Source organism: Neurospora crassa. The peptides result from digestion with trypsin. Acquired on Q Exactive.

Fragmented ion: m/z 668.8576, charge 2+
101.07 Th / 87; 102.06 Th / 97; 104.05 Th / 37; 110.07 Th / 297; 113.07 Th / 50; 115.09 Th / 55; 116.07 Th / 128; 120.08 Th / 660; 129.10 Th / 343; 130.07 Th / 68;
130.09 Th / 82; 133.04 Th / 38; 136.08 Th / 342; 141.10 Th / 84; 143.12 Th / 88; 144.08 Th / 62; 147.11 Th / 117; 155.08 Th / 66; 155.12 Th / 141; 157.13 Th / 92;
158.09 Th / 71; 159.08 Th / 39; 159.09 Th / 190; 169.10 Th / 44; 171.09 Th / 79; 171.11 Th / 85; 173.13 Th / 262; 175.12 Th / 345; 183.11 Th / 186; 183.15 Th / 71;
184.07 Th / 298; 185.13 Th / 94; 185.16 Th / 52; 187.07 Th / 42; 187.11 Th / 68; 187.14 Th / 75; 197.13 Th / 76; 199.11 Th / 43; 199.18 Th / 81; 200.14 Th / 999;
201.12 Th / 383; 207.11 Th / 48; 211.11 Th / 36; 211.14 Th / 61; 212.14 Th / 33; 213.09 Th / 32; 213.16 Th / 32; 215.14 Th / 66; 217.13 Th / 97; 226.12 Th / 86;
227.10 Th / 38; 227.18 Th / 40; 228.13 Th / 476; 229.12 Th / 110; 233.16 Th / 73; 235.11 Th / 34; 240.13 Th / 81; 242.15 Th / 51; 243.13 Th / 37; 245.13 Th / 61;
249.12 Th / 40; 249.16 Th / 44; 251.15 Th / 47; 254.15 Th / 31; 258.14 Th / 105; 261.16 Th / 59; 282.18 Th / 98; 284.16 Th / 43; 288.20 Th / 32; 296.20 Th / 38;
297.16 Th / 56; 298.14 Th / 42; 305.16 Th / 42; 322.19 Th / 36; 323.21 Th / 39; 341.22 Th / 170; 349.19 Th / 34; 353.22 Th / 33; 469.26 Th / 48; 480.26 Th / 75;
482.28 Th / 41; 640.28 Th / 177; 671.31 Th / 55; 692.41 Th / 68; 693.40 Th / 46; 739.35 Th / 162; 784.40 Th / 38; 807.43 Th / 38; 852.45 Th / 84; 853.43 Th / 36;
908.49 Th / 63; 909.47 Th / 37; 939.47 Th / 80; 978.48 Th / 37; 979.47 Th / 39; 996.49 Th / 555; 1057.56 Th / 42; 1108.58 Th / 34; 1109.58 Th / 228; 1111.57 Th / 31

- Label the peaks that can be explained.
  immonium F 120.08
immonium C(cam) 133.04
y1-NH3 158.09
y1 175.12
a2 200.14
b2-NH3 211.11
b2 228.13
IGS-H2O internal 240.13
IGS internal 258.14
y2-NH3 305.16
y2 322.19
b3-H2O 323.21
b3 341.22
y4 480.26
y5 640.28
y6 739.35
y7 852.45
y8 939.47
y9-H2O 978.48
y9-NH3 979.47
y9 996.49
y10 1109.58

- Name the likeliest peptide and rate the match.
  * NLIGSLVC[Carbamidomethyl]SAFR (high)

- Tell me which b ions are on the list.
  b2 and b3.

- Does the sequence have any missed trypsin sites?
  No site was missed.

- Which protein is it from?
  Velvet domain-containing protein (NCU02775, Q7SE19), residues 346 to 357.

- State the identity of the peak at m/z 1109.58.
  The ion observed at m/z 1109.58 is y10. It represents the last 10 residues (IGSLVCSAFR), charge 1+.